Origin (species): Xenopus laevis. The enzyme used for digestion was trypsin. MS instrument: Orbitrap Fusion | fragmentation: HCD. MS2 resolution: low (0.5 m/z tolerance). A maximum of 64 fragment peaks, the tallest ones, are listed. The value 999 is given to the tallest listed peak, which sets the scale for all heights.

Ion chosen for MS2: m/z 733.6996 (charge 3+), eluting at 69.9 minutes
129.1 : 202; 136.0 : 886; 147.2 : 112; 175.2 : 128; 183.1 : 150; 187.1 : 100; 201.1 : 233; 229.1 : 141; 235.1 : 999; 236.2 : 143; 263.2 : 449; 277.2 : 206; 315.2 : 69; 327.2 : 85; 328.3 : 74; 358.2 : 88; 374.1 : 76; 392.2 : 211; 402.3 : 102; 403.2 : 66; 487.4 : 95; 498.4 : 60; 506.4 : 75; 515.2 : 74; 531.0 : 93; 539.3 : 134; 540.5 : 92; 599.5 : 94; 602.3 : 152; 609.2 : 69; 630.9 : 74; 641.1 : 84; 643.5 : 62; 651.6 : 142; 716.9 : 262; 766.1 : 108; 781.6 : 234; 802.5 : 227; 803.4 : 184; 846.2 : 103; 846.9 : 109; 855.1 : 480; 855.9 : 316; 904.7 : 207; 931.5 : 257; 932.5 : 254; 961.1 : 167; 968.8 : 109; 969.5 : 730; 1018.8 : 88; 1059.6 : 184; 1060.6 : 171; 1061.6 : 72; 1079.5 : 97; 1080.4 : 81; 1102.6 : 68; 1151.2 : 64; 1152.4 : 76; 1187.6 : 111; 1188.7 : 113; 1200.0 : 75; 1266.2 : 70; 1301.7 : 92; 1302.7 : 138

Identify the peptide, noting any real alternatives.
YVEVFEMNQKEAESLLNR (0.99)

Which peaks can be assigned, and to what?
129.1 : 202 unknown; 136.0 : 886 imm Y; 147.2 : 112 unknown; 175.2 : 128 y1; 183.1 : 150 unknown; 187.1 : 100 unknown; 201.1 : 233 unknown; 229.1 : 141 unknown; 235.1 : 999 a2; 236.2 : 143 unknown; 263.2 : 449 b2; 277.2 : 206 unknown; 315.2 : 69 unknown; 327.2 : 85 unknown; 328.3 : 74 unknown; 358.2 : 88 unknown; 374.1 : 76 b3-H2O; 392.2 : 211 b3; 402.3 : 102 y3; 403.2 : 66 unknown; 487.4 : 95 unknown; 498.4 : 60 y4-NH3; 506.4 : 75 unknown; 515.2 : 74 y4; 531.0 : 93 unknown; 539.3 : 134 unknown; 540.5 : 92 unknown; 599.5 : 94 unknown; 602.3 : 152 y5; 609.2 : 69 unknown; 630.9 : 74 unknown; 641.1 : 84 unknown; 643.5 : 62 unknown; 651.6 : 142 y11 2+; 716.9 : 262 y12 2+; 766.1 : 108 unknown; 781.6 : 234 y13 2+; 802.5 : 227 y7; 803.4 : 184 unknown; 846.2 : 103 y14-H2O 2+; 846.9 : 109 unknown; 855.1 : 480 y14 2+; 855.9 : 316 unknown; 904.7 : 207 y15 2+; 931.5 : 257 y8; 932.5 : 254 unknown; 961.1 : 167 unknown; 968.8 : 109 unknown; 969.5 : 730 unknown; 1018.8 : 88 y17 2+; 1059.6 : 184 y9; 1060.6 : 171 unknown; 1061.6 : 72 unknown; 1079.5 : 97 unknown; 1080.4 : 81 unknown; 1102.6 : 68 unknown; 1151.2 : 64 unknown; 1152.4 : 76 unknown; 1187.6 : 111 y10; 1188.7 : 113 unknown; 1200.0 : 75 unknown; 1266.2 : 70 unknown; 1301.7 : 92 y11; 1302.7 : 138 unknown

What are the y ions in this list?
y1, y3, y4, y5, y7, y8, y9, y10, y11, y12, y13, y14, y15 and y17.

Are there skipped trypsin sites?
Yes; the enzyme missed 1, after K10.

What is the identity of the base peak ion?
The peak at m/z 235.1 belongs to a2, i.e. the first 2 residues (YV), charge 1+, minus CO.

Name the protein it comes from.
G-rich sequence factor 1 isoform X1 (grsf1.L, A0A8J1LUL8), residues 221 to 238; the same sequence is also encoded elsewhere (other genes: 3).